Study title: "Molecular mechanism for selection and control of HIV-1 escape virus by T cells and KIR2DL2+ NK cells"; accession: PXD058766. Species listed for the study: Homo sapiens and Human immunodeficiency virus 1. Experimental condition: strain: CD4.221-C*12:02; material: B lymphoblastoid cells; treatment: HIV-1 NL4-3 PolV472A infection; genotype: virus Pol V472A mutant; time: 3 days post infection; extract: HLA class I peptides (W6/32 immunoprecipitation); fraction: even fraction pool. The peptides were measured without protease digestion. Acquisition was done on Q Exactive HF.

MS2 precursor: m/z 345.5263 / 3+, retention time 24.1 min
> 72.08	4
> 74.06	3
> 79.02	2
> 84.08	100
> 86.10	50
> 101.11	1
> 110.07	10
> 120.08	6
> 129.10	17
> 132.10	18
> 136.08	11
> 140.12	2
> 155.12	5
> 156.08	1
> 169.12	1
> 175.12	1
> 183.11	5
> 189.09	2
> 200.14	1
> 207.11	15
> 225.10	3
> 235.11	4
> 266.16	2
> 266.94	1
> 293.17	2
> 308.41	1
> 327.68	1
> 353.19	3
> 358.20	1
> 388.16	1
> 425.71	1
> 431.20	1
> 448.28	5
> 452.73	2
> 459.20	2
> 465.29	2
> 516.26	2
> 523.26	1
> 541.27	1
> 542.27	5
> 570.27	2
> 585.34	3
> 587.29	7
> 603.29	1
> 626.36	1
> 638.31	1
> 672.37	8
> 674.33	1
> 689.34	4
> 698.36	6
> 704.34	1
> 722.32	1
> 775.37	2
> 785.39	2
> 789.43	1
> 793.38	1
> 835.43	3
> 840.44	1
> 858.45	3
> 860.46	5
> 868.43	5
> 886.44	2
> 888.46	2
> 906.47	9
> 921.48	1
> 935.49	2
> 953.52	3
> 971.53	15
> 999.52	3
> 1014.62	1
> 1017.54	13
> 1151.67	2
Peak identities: 132.10 is y1 +L | 448.28 is y4 +KST | 585.34 is y5 +H | 293.17 is y5++ | 672.37 is y6 +S | 835.43 is y7 +Y | 906.47 is y8 +A | 200.14 is b2 +KA | 587.29 is b5 +YSH | 358.20 is b6++ +K | 327.68 is y6-H2O++ | 888.46 is y8-H2O | 183.11 is b2-NH3 | 570.27 is b5-NH3 | 698.36 is b6-NH3 | 785.39 is b7-NH3 | 886.44 is b8-NH3 | 101.11 is a1 | 353.19 is internal SHK | 388.16 is internal YSH | 459.20 is internal AYSH | 516.26 is internal YSHK | 74.06 is immonium T | 84.08 is immonium K-NH3 | 86.10 is immonium L/I | 110.07 is immonium H | 136.08 is immonium Y
Putative peptide: KAYSHKSTL
ID confidence: secure, 99%
Mods: none; Formula: C46H75N13O14; Backbone bonds with an ion: 7 of 8; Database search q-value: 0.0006; Measured neutral mass: 1033.557 Da; Order taken from the database: S7-T8